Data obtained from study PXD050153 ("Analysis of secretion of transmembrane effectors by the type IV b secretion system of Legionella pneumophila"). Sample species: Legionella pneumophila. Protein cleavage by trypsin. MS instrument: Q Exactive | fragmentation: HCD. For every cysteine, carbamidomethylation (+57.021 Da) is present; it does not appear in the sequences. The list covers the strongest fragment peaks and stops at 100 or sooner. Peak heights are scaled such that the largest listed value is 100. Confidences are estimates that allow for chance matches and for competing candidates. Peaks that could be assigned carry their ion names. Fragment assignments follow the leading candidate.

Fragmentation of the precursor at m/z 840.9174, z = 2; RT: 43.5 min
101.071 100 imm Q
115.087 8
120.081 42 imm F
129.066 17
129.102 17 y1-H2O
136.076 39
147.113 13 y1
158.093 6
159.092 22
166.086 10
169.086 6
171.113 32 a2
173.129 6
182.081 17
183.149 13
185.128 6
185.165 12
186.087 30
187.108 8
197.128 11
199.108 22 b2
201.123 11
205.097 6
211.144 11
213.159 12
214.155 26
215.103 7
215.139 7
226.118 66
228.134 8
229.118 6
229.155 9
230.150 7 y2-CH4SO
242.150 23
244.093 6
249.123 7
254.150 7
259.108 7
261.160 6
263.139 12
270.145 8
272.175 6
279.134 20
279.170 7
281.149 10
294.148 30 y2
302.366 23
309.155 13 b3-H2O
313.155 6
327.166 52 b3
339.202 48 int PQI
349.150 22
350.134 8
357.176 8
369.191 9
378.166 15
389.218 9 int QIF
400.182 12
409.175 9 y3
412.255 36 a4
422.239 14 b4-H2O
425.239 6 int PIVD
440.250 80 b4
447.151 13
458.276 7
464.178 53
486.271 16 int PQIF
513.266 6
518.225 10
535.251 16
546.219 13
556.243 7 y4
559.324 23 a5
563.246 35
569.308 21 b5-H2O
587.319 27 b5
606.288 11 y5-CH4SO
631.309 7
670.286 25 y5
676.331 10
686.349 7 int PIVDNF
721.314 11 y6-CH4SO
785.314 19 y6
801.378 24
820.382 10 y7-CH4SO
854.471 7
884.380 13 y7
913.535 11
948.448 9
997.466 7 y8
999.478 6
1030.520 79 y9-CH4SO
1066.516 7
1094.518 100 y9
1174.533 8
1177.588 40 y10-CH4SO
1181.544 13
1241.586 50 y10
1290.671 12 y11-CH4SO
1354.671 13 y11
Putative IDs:
1. TPQIFPIVDNFDM[Oxidation]K, probability 0.99
Modified residues: oxidation on M13
Molecular formula: C77H117N17O23S
Cleavage: one end was not made by the enzyme